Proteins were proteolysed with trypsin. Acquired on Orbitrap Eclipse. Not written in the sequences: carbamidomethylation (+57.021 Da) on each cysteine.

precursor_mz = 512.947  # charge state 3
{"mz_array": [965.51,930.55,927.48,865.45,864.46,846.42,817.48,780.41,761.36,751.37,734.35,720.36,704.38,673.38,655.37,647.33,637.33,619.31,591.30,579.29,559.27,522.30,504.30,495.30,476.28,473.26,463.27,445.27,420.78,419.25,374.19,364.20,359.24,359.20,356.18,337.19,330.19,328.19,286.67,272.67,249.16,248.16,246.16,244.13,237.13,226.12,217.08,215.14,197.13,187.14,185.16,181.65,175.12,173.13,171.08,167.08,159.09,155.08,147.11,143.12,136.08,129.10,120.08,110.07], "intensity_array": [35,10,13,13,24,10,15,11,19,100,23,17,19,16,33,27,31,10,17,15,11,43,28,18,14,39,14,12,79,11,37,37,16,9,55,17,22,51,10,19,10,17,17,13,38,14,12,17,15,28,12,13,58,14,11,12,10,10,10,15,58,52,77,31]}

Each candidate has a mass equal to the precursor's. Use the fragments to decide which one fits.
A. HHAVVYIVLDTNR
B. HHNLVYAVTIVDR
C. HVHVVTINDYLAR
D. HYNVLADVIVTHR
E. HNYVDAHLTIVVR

C, which is HVHVVTINDYLAR. Matched b and y ions stand at 2 for A, 1 for B, 14 for C, 1 for D and 1 for E.

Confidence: 99%
Explained peaks: y1 175.12, y2 246.16, y3 359.24, y4 522.30, y5 637.33, y6 751.37, y7 864.46, y8 965.51, b2 237.13, b3 374.19, b4 473.26, b5^2 286.67, b6 673.38, b6^2 337.19, y6-NH3 734.35, b3-H2O 356.18, b6-H2O 655.37, b6-H2O^2 328.19, a4 445.27, internal TI-CO 187.14, internal TI-H2O 197.13, internal TI 215.14, Imm-H 110.07, Imm-Y 136.08